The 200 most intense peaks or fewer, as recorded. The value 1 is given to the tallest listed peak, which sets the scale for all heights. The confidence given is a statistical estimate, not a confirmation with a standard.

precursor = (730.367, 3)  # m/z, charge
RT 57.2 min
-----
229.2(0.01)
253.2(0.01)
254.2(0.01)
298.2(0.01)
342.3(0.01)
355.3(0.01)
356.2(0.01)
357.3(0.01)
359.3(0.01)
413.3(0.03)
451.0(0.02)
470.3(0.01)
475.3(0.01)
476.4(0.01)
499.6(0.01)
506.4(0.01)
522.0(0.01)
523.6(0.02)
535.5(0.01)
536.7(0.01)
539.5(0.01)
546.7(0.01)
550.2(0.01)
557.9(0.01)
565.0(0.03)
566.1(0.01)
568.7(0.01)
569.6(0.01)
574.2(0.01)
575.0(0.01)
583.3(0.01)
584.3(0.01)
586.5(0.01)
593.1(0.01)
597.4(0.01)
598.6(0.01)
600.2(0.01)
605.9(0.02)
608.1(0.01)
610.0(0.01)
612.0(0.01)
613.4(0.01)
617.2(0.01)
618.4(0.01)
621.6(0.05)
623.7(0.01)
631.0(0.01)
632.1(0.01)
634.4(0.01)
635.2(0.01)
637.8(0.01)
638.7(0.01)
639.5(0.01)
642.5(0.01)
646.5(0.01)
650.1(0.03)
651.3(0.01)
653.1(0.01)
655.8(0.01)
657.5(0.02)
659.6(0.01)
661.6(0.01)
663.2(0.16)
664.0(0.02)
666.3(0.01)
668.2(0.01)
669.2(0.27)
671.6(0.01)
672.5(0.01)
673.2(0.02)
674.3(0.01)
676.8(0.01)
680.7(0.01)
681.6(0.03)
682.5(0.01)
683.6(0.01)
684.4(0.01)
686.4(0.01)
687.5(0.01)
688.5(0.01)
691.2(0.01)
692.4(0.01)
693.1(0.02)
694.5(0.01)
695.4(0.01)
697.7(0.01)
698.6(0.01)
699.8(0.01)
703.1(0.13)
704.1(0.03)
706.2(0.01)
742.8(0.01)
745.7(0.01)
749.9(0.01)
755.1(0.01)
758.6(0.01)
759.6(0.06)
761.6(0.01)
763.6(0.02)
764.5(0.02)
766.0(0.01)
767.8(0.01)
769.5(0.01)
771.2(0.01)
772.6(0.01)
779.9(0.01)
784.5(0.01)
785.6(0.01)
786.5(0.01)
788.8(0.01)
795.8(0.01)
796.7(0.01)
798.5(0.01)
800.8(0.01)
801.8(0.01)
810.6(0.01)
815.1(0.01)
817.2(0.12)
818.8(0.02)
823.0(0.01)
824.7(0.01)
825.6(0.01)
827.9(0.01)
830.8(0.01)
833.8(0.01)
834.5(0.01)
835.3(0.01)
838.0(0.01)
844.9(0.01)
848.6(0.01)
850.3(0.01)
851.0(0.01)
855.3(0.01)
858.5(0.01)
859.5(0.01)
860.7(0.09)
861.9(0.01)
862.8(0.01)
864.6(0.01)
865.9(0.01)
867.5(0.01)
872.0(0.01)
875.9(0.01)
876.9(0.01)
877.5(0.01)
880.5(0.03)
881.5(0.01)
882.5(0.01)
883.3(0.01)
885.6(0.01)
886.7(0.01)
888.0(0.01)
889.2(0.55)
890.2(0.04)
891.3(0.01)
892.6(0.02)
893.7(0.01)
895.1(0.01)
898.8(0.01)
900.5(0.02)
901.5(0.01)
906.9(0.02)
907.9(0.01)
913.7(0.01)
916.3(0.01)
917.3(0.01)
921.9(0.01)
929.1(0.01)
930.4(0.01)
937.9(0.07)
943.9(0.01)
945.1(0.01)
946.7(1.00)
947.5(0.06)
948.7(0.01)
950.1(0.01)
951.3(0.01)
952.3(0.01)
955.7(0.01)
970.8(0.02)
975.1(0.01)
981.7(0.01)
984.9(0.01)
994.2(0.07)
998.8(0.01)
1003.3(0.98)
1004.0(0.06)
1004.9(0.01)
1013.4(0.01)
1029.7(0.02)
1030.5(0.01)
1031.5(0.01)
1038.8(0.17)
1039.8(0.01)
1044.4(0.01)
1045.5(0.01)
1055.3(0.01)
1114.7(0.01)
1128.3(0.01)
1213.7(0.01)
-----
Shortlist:
1) LAIDGSDIYIVEHGC(cam)ATNIK	confident, 99%
Formula: C95H153N25O32S
Protein's organism: Mus musculus
Order not fixed by the main ion series: V11-E12, H13-K20
Annotation: 413.3 is b4+, 565.0 is y10++, 621.6 is y11++, 663.2 is y18-H2O+++, 669.2 is y18+++, 703.1 is y12++, 759.6 is y13++, 817.2 is y14++, 860.7 is y15++, 889.2 is y16++, 900.5 is y8+, 901.5 is y8+ isotope, 946.7 is y17++, 1003.3 is y18++, 1038.8 is y19++

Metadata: The study covers Mus musculus and Rattus norvegicus. Sample conditions: material: brain membrane fraction; genotype: NRX3 knockout; treatment: affinity purification with anti-NRX3; method: Orbitrap Elite, CID top10. Protease for the digest: trypsin. Fragmentation method: CID. Fragment masses are of low resolution, good to about 0.5 m/z.